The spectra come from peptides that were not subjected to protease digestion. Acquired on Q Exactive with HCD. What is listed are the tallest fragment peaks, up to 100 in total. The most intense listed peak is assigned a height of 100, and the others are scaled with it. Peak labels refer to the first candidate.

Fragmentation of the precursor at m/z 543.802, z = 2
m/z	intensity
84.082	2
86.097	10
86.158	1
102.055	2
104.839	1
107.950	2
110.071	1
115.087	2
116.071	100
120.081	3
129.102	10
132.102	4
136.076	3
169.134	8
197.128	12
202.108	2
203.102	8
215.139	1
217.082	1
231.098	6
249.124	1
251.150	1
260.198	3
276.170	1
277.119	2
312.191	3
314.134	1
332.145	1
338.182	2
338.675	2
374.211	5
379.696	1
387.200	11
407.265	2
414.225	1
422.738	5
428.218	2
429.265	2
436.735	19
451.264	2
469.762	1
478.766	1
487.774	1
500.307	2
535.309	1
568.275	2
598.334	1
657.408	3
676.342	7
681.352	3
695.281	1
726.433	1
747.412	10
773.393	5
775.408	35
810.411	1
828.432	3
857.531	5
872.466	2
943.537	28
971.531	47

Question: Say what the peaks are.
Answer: y1+ (116.07); y2+ (215.14); y3+ (312.19); b5+ (676.34); b5++ (338.68); b6+ (775.41); b7+ (872.47); b7++ (436.74); b8+ (971.53); y2-H2O+ (197.13); b6-NH3++ (379.70); b7-NH3++ (428.22); a6+ (747.41); a8+ (943.54); imm(L/I) (86.10); imm(E) (102.06); imm(Y) (136.08)

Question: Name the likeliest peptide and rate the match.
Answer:
1. YERINVPVP	very high
Probably mixed in: TETVHIFKL/2 at m/z 544.31, with y1+ (132.10); b2+ (231.10); y2+ (260.20); b3+ (332.15); y3+ (407.27); b5+ (568.28); y5+ (657.41); b6+ (681.35); y7+ (857.53)